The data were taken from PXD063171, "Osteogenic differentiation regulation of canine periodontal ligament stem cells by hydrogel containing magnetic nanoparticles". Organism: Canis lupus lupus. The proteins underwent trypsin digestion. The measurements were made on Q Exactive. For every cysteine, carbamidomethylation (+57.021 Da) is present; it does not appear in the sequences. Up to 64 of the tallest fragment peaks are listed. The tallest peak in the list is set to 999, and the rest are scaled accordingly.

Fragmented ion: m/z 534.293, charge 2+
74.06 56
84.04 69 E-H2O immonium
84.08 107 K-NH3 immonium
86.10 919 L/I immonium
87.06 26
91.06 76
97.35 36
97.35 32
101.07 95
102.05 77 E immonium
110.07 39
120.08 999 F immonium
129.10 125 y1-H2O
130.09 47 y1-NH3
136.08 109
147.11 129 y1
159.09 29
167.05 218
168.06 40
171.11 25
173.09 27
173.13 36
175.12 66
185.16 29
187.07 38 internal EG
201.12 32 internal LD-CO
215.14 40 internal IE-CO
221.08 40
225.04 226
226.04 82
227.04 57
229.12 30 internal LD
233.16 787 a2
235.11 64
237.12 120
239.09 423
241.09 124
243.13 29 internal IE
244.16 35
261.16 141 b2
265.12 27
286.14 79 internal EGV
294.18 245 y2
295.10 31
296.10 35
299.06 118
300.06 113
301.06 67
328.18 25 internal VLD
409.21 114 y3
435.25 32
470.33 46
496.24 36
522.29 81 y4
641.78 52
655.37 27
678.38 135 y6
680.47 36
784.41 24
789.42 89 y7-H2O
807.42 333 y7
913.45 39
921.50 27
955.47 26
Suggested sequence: FIEGVLDFK [confident, 99%]
PTMs: none; Molecular formula: C52H78N10O14; Calculated mass: 1066.5699 Da; Matched intensity: 62%; Bonds covered: 6 of 8; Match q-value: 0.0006; Protein: Carnitine O-acetyltransferase (CRAT, A0A8C0RE63); Residues: 142-150; Precursor neutral mass: 1066.571 Da